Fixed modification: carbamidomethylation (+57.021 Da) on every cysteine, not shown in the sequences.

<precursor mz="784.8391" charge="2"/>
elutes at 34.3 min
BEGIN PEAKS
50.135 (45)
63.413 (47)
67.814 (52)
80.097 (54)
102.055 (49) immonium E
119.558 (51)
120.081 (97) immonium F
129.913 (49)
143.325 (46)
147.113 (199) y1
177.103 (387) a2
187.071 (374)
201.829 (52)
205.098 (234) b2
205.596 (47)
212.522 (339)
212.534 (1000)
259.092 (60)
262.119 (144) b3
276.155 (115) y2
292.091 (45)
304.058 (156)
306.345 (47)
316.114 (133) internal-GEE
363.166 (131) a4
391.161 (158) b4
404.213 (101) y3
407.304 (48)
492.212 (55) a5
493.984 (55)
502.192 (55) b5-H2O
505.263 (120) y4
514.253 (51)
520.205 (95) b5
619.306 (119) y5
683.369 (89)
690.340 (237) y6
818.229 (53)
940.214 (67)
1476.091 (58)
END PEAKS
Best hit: GFGEEETEANTQEK
Reliability: 99%
Elemental formula: C64H97N17O29
Precursor error: -0.1 ppm
Source protein: Lupus La protein (CNAG_02301, J9VQ46)
Protein's organism: Cryptococcus neoformans
Order not shown by the fragments: G1-F2, E6-E8

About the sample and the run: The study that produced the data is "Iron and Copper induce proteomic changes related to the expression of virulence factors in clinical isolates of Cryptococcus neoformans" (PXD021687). Taxon: Cryptococcus neoformans VNI. Conditions of this sample: strain: clinical isolate 2807 (VNI); material: cytoplasmic protein extract of yeast cells; medium: minimal medium. Digested with trypsin. The data come from Q Exactive HF.